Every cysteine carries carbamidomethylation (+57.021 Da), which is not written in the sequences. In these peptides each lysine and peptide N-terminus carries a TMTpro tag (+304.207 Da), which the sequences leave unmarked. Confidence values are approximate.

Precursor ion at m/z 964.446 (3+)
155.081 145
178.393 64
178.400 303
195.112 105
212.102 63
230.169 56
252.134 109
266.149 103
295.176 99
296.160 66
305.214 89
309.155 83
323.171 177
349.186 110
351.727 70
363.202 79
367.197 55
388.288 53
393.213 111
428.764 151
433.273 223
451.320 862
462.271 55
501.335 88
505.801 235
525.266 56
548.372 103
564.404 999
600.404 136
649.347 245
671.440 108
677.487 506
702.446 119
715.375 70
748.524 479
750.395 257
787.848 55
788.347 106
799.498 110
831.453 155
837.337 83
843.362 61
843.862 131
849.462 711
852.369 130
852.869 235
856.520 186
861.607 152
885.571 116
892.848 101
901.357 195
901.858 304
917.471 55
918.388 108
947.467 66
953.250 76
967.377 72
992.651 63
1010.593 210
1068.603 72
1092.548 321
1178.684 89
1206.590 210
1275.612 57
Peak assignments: 305.214 is intact tag | 433.273 is b1 | 451.320 is y1 | 564.404 is y2 | 649.347 is b3 | 677.487 is y3 | 748.524 is y4 | 750.395 is b4 | 831.453 is b5-H2O | 849.462 is b5 | 861.607 is y5 | 947.467 is b6-NH3 | 992.651 is y6 | 1092.548 is b7 | 1206.590 is b8 | 1275.612 is b9-H3PO4
Sequence: QSETVDQNS[+79.9663]DS[+79.9663]DEMLAILK
ID confidence: confident, 99%
Other contenders: none close
PTMs: phosphorylation on S9 and phosphorylation on S11
Theoretical neutral mass: 2890.3205 Da
Share of listed intensity explained: 50%
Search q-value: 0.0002
Precursor neutral mass: 2890.316 Da
Order not shown by the fragments: S2-E3, D6-Q7, S9-E13

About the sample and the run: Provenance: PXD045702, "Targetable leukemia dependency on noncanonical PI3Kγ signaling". Organism(s): Homo sapiens. Experimental condition: extract: phosphopeptide enrichment (Fe-NTA). The proteins underwent trypsin digestion. Acquisition: HCD on Orbitrap Fusion Lumos.